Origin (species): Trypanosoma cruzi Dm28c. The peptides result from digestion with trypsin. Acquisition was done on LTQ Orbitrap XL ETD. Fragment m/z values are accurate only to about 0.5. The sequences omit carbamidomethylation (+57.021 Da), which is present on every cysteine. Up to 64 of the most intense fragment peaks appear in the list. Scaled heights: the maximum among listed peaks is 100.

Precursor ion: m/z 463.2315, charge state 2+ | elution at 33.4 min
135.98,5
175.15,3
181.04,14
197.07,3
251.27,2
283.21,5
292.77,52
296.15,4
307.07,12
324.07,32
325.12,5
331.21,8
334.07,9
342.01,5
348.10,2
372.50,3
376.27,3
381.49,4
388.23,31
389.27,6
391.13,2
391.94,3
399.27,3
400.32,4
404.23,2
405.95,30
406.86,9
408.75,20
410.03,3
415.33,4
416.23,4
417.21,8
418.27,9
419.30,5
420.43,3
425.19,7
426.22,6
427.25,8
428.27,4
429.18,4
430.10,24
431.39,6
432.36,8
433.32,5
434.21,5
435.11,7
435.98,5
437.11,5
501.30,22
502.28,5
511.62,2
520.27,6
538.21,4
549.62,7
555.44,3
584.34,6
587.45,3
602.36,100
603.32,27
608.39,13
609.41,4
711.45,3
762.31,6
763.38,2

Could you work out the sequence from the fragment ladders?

The neutral mass calculated from the precursor m/z 463.2315 and charge 2+ is 924.448 Da.

Take water plus a proton (19.018) as the start and read the y series from the C-terminus:
y1 175.15: +156.13 = R
y ion 331.21: +156.06 = a mass that would fit R, or G + V
y ion 388.23: +57.02 = G
y ion 501.30: +113.07 = L/I
y ion 602.36: +101.06 = T
y ion 762.31: +159.95 = C(+57.02)
Delta (MH+ - last y): 163.15 = Y

Starting from a proton (1.007), the b series reads from the N-terminus:
b2 324.07: +323.06 = a mass that would fit C(+57.02) + Y, or H + W
b3 425.19: +101.12 = T
b4 538.21: +113.02 = L/I

From these steps alone: YCTLG(156.06 Da)R. Read L as L or I.

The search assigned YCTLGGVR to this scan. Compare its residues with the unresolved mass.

GV accounts for the 156.06 gap (calc. 156.090).
Peptide mass: 924.449 Da (calculated).

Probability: 99%
Peak labels: 175.15 is y1; 292.77 is y6-18(2+); 296.15 is a2; 307.07 is b2-17; 324.07 is b2; 331.21 is y3; 388.23 is y4; 389.27 is y4 M+1; 425.19 is b3; 501.30 is y5; 502.28 is y5 M+1; 520.27 is b4-18; 538.21 is b4; 584.34 is y6-18; 602.36 is y6; 603.32 is y6 M+1; 762.31 is y7; 763.38 is y7 M+1